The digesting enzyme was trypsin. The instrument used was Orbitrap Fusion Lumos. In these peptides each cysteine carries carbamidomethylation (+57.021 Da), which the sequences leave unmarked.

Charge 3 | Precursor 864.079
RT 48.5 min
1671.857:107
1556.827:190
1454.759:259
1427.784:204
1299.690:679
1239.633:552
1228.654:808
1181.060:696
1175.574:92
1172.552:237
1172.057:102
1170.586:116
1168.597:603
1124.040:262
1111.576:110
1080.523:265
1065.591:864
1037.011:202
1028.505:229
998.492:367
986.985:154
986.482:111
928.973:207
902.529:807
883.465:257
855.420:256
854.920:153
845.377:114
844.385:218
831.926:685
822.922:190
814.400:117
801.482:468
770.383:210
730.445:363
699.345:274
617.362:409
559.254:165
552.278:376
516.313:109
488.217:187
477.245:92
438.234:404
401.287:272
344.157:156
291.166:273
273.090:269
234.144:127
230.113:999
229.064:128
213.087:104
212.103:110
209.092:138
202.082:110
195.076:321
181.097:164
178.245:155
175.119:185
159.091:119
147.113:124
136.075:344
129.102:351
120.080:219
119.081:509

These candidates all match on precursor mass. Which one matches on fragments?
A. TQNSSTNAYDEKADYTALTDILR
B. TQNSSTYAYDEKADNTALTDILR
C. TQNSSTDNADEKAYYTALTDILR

Select C (TQNSSTDNADEKAYYTALTDILR). Looking at matched b and y ions, we get 15 for A, 14 for B and 21 for C.

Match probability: 99%
Fragment ions: 175.12 = y1; 401.29 = y3; 516.31 = y4; 617.36 = y5; 730.45 = y6; 801.48 = y7; 902.53 = y8; 1065.59 = y9; 1228.65 = y10; 1299.69 = y11; 1427.78 = y12; 1556.83 = y13; 1671.86 = y14; 928.97 = y16^2; 986.48 = y17^2; 1037.01 = y18^2; 1080.52 = y19^2; 1124.04 = y20^2; 1181.06 = y21^2; 230.11 = b2; 344.16 = b3; 1028.51 = y18-NH3^2; 1172.06 = y21-H2O^2; 1172.55 = y21-NH3^2; 212.10 = b2-H2O; 213.09 = b2-NH3; 202.08 = int NS; 136.08 = Y immonium; 986.99 = y17^2 M+1